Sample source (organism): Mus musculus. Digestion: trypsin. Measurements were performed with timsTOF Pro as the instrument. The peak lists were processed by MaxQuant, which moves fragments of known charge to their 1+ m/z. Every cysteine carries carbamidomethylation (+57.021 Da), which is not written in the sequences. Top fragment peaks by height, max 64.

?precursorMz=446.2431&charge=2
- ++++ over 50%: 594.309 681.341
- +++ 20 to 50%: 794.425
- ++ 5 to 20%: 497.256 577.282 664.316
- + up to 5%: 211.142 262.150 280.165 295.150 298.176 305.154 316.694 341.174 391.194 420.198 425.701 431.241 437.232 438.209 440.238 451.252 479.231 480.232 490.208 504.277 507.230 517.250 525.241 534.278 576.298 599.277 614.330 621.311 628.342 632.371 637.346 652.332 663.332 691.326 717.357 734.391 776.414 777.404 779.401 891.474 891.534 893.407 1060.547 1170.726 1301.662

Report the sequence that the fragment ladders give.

Precursor neutral mass is 890.472 Da (m/z 446.2431, charge state 2+).

Reading from the C-terminal end, the y series starts at water plus a proton (19.018):
y ion 440.238: +421.220 = an open gap
y ion 497.256: +57.018 = G
y ion 594.309: +97.053 = P
y ion 681.341: +87.032 = S
y ion 794.425: +113.084 = L/I
Spacing between the final y ion and MH+: 97.05 = P

Reading the b ions from the N-terminus, with a proton (1.007) as the start:
b2 211.142: +210.135 = a mass that would fit L/I + P
b3 298.176: +87.034 = S

Combined: PLSPG[421.220 Da]. These steps give only the mass of each gap. L is written for L/I.

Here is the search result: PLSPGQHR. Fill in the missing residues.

QHR accounts for the 421.220 gap (calc. 421.219).
Calculated mass 890.472 Da; observed 890.472 Da.

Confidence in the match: 0.99
Fragment matches: 211.14: b2, 280.17: b3-H2O, 295.15: y2-NH3, 298.18: b3, 341.17: y6^2, 420.20: int PGQH, 437.23: precursor-H2O^2, 440.24: y3, 480.23: y4-NH3, 497.26: y4, 577.28: y5-NH3, 594.31: y5, 663.33: y6-H2O, 664.32: y6-NH3, 681.34: y6, 776.41: y7-H2O, 777.40: y7-NH3, 794.43: y7, 891.47: precursor